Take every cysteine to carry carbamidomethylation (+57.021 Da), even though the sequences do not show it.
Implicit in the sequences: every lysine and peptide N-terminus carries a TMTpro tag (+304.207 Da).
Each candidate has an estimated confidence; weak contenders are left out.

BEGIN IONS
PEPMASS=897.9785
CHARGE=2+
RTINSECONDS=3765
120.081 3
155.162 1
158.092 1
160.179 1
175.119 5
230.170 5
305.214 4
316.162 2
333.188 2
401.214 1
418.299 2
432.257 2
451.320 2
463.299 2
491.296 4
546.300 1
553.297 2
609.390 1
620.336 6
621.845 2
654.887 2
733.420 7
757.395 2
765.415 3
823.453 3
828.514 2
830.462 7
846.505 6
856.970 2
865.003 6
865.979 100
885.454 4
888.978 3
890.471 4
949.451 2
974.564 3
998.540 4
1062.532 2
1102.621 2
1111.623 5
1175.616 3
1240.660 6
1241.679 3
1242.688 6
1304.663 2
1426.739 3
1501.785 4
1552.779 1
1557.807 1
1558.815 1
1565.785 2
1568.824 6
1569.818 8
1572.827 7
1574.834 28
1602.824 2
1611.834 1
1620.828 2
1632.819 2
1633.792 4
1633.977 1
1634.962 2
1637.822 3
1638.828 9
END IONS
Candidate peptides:
1. WELLQQM[+15.9949]NVGTR, probability 0.99
PTMs: oxidation on M7; Monoisotopic mass: 1793.9419 Da; Precursor error: +0.3 ppm; Share of listed intensity explained: 58%; Bond coverage: 10 of 11; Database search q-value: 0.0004; Organism: Homo sapiens
Peak annotations:
* 865.979 = parent-CH4SO++
* 733.420 = b3
* 846.505 = b4
* 620.336 = b2
* 1240.660 = y11-CH4SO
* 175.119 = y1
* 1111.623 = y10-CH4SO
* 305.214 = tag ion
* 1501.785 = b10-H2O
* 885.454 = y8-CH4SO
* 491.296 = b1
* 998.540 = y9-CH4SO
* 974.564 = b5
* 888.978 = parent-H2O++
* 1175.616 = y10
* 1602.824 = b11-H2O
* 1304.663 = y11
* 463.299 = a1
* 1102.621 = b6
* 949.451 = y8
* 1062.532 = y9
* 316.162 = y3-NH3
* 333.188 = y3
* 432.257 = y4
* 757.395 = y7-CH4SO
* 1620.828 = b11
* 546.300 = y5
* 158.092 = y1-NH3

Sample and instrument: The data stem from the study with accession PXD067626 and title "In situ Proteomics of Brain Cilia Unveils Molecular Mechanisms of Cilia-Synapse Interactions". The analysed material came from Mus musculus. Sample conditions: extract: streptavidin-enriched biotinylated proteins; fraction: fraction 8. The protease used was trypsin. Note that fragmentation was by HCD.